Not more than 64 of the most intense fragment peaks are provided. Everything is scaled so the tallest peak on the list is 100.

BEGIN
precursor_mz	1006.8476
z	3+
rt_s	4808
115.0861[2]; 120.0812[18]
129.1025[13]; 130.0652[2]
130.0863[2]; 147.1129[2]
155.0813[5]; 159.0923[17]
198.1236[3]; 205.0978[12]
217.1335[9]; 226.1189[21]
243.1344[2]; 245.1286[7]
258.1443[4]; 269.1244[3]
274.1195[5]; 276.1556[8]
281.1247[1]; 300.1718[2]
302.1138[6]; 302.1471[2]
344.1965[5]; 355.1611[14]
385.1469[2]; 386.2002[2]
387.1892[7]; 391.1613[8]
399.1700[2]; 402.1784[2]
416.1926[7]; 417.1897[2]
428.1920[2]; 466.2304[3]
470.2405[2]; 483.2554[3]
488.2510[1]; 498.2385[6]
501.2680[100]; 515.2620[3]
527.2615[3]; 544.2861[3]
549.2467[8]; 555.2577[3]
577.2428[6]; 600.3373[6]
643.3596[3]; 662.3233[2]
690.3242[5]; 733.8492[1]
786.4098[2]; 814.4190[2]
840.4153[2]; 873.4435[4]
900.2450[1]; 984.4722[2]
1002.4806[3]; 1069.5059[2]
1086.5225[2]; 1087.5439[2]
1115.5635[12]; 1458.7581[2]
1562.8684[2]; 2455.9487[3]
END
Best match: FGADWIKPGNFVGNGPFVLESWVPQEK - almost certain
Calculated monoisotopic mass: 3017.5076 Da; Mass error: +4.4 ppm; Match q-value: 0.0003; Observed mass: 3017.521 Da
Peak annotations: 120.0812 = imm F; 129.1025 = y_1-H2O; 130.0863 = y_1-NH3; 147.1129 = y_1; 155.0813 = int. PG; 159.0923 = imm W; 198.1236 = int. PQ-CO; 205.0978 = b_2; 217.1335 = int. PF-CO; 226.1189 = int. PQ; 243.1344 = int. LE; 245.1286 = int. PF; 258.1443 = y_2-H2O; 269.1244 = int. PGN; 274.1195 = int. SW; 276.1556 = y_2; 300.1718 = int. WI; 302.1138 = int. DW; 302.1471 = int. GPF; 344.1965 = int. PFV; 355.1611 = int. PQE; 386.2002 = y_3-H2O; 387.1892 = y_3-NH3; 391.1613 = b_4; 416.1926 = int. PGNF; 470.2405 = int. SWVP; 483.2554 = y_4-H2O; 501.2680 = y_4; 515.2620 = int. PGNFV; 549.2467 = a_5; 577.2428 = b_5; 600.3373 = y_5; 690.3242 = b_6; 786.4098 = y_6; 873.4435 = y_7; 984.4722 = y_8-H2O; 1002.4806 = y_8; 1069.5059 = b_10-NH3; 1086.5225 = b_10; 1115.5635 = y_9; 1458.7581 = y_12

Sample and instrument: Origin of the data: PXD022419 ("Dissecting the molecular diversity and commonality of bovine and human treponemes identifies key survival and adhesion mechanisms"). The sample: material: cell pellet. The sample was digested using trypsin. Measurements were performed with Q Exactive as the instrument.